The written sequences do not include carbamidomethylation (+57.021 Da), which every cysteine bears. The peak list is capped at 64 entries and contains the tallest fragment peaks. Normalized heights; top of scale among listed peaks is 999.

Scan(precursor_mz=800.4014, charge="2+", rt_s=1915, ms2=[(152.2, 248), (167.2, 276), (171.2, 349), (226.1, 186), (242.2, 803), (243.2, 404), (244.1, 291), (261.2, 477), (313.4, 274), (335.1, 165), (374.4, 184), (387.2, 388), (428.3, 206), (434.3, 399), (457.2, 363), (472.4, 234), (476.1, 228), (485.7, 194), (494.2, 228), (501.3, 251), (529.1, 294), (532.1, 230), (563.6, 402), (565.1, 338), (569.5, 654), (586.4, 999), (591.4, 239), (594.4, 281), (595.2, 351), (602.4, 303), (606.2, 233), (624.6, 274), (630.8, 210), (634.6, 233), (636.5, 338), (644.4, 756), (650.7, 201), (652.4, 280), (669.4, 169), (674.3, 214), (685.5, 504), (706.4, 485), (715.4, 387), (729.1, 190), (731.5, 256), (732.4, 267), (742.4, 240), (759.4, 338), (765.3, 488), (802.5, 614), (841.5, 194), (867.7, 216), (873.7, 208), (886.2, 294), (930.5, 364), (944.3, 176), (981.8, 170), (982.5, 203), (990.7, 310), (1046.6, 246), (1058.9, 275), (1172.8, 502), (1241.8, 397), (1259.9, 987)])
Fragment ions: y4 at 476.1; y6 at 644.4; y7 at 731.5; y8 at 802.5; y9 at 873.7; y10 at 930.5; y11++ at 501.3; y14 at 1172.8; y15 at 1259.9; y17++ at 715.4; y18++ at 765.3; b2 at 171.2; b3 at 242.2; b5 at 428.3; b9-H2O at 652.4; a4 at 313.4; a12 at 841.5
Candidates:
* AVAVSGGGAGAASPAAEEK [confident, 99%]
Modifications: none
Chemical formula: C66H110N20O26
Monoisotopic mass: 1598.7900 Da
Matched intensity: 33%
Cleavages seen: 12 of 18
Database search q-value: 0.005
Protein: Large ribosomal subunit protein bL12 (rplL, Q9RST0)
Organism: Deinococcus radiodurans
Neutral mass: 1598.788 Da
Specificity: one end was not made by the enzyme
Order not fixed by the main ion series: P14-A15, A16-K19

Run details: Proteolysis: trypsin. The technique used to fragment the peptides was HCD. Fragment tolerance: 0.5 m/z.